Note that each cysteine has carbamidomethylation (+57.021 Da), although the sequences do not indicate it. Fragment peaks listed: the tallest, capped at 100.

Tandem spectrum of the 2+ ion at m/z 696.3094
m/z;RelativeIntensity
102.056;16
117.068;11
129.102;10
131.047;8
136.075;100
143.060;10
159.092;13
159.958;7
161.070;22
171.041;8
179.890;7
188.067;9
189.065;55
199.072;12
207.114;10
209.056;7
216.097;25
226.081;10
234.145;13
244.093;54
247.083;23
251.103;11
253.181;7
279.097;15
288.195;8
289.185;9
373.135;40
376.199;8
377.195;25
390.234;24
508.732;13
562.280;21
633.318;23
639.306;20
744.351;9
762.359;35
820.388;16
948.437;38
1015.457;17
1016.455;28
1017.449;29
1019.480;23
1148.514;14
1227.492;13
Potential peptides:
1. NEEAWEAGN[+0.9840]GVSK | 98%
Calculated monoisotopic mass: 1390.6001 Da
Precursor error: +3.0 ppm
Explained intensity: 43%
From protein: Sigma 54 modulation/S30EA ribosomal protein C-terminal domain-containing protein (LOC112295268, A0A2K1J211)
Species: Physcomitrium patens
Observed mass: 1390.604 Da
Residues whose order the peaks leave open: N1-E2, G8-N9, G10-V11, S12-K13
Identified fragments:
- 102.056: immonium E
- 129.102: y1-H2O
- 159.092: immonium W
- 216.097: a2
- 226.081: b2-H2O
- 234.145: y2
- 244.093: b2
- 373.135: b3
- 390.234: y4
- 562.280: y6
- 633.318: y7
- 744.351: y8-H2O
- 762.359: y8
- 948.437: y9
- 1019.480: y10
- 1148.514: y11
- 1227.492: b12-H2O

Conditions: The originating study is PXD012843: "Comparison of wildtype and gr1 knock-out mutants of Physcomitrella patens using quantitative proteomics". Taxon: Physcomitrium patens. Sample details: material: protonema; treatment: low light; mixed genotypes: wild type background (plastid roGFP2 sensor line) and gr1 knockout. The enzyme used for digestion was trypsin. Instrument and fragmentation method: Q Exactive, HCD.